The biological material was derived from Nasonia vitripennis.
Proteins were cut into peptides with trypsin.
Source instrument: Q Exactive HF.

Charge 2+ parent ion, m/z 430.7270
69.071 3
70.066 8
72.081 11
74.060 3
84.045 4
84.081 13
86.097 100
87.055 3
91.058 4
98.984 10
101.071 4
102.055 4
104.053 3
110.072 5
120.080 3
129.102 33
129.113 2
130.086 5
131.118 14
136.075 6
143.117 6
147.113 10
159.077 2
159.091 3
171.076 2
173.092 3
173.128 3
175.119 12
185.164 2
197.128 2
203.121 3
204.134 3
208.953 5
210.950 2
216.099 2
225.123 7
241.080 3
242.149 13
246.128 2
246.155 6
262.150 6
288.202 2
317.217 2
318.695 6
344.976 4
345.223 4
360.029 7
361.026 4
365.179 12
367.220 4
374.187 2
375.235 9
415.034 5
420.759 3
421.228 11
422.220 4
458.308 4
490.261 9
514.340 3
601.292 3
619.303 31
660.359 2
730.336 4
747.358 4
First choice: IQEDLSR (prob. 0.95); or LQEDLSR (prob. 0.05)
These differ only by I and L, which have the same mass.
PTMs: none; Elemental formula: C35H61N11O14; Precursor mass error: -0.6 ppm; Share of listed intensity explained: 47%; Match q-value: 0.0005; Neutral mass: 859.439 Da
Annotated peaks under the best match: 84.05 (imm E-H2O), 86.10 (imm L/I), 101.07 (imm Q), 102.06 (imm E), 129.11 (imm R), 175.12 (y1), 225.12 (b2-NH3), 242.15 (b2), 262.15 (y2), 365.18 (y6-H2O 2+), 374.19 (y6 2+), 375.24 (y3), 490.26 (y4), 601.29 (y5-H2O), 619.30 (y5), 730.34 (y6-NH3), 747.36 (y6)